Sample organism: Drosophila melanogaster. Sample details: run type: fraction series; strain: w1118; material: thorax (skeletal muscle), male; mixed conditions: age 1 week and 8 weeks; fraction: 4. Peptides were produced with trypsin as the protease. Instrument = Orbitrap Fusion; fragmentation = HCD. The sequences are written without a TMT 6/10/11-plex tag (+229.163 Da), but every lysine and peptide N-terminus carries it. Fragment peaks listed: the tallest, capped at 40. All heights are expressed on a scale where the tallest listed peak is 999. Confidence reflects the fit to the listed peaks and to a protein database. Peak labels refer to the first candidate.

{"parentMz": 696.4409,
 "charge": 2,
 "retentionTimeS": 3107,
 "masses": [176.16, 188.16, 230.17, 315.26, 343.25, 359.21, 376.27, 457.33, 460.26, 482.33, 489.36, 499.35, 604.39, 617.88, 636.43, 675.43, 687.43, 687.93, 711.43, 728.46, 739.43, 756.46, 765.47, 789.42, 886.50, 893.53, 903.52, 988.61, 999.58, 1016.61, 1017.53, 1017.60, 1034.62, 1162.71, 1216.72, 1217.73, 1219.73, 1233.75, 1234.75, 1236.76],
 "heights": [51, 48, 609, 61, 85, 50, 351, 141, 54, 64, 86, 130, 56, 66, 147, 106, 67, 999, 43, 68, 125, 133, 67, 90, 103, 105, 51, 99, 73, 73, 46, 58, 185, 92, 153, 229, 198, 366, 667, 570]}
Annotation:
y1 +K: 376.27
y2 +I: 489.36
y3 +F: 636.43
y4 +E: 765.47
y5 +Q: 893.53
b1 +L: 343.25
b2 +R: 499.35
b4 +QE: 756.46
b5 +F: 903.52
b6 +I: 1016.61
b2-NH3: 482.33
b4-NH3: 739.43
b5-NH3: 886.50
b6-NH3: 999.58
a1: 315.26
a4: 728.46
a6: 988.61
precursor-H2O++: 687.43
precursor-NH3++: 687.93
cleaved tag: 230.17
Shortlist:
* LRQEFIK	favoured
* LRQEFLK	outside chance
The I/L forms fit the peaks equally well.